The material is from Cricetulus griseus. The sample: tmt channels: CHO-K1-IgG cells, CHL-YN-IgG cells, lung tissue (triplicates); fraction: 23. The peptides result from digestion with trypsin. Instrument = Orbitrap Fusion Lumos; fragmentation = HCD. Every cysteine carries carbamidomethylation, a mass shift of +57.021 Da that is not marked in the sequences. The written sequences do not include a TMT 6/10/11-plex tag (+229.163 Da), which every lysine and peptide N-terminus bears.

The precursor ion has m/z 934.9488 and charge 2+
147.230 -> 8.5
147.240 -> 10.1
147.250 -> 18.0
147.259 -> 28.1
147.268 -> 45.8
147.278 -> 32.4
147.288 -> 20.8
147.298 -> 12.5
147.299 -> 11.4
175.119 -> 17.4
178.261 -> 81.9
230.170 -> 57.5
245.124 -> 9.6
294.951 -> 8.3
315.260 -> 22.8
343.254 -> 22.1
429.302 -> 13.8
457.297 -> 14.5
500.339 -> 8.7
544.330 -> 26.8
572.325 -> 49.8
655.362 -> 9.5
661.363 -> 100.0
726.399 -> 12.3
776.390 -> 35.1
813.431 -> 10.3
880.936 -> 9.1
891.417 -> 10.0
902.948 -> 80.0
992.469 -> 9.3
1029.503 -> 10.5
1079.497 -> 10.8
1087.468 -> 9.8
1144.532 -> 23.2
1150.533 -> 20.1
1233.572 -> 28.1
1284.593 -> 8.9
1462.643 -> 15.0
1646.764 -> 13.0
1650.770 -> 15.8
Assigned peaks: [(175.12, "y(1)"), (230.17, "cleaved tag"), (245.12, "y(2)-NH3"), (315.26, "a(1)"), (343.25, "b(1)"), (429.30, "a(2)"), (457.30, "b(2)"), (544.33, "a(3)"), (572.33, "b(3)"), (655.36, "b(4)-CH4SO"), (661.36, "y(6)"), (726.40, "b(5)-CH4SO"), (776.39, "y(7)"), (813.43, "b(6)-CH4SO"), (891.42, "y(8)"), (902.95, "precursor-CH4SO^2+"), (992.47, "y(9)"), (1029.50, "b(8)-CH4SO"), (1079.50, "y(10)"), (1144.53, "b(9)-CH4SO"), (1150.53, "y(11)"), (1233.57, "y(12)-CH4SO"), (1462.64, "y(14)-CH4SO")]
Proposed peptides:
- LNDM(ox)ASTDDGTLQSR (99%)
Explained intensity: 64%
Protein's organism: Cricetulus griseus
Stretches of unproven order: G10-S14